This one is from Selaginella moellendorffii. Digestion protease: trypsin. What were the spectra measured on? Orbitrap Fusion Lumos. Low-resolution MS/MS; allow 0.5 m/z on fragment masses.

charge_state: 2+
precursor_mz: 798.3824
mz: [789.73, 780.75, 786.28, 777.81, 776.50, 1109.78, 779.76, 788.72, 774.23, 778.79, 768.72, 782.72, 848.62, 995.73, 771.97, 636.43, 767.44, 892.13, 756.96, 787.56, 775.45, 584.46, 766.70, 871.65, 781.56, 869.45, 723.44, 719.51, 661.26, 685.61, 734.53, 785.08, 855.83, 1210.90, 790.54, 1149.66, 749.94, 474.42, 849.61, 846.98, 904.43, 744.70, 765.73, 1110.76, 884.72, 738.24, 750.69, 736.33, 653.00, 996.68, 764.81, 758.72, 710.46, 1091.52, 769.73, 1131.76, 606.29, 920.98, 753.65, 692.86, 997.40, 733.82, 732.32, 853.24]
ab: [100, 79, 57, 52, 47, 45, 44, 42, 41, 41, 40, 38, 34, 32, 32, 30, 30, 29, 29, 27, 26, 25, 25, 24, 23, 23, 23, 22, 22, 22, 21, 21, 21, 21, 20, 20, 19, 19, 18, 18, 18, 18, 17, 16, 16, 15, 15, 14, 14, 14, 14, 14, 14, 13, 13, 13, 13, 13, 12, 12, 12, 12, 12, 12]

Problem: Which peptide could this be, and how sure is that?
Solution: {"GTVQTNFYTHGTGGR": "99%"}

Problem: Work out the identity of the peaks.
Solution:
y7: 685.61
y8: 848.62
y9: 995.73
y10: 1109.78
y11: 1210.90
y13 2+: 719.51
b10: 1149.66
b10-H2O: 1131.76
y6 or b6-NH3: 584.46
prec-H2O 2+: 789.73
y8 isotope: 849.61
y9 isotope: 996.68
y10 isotope: 1110.76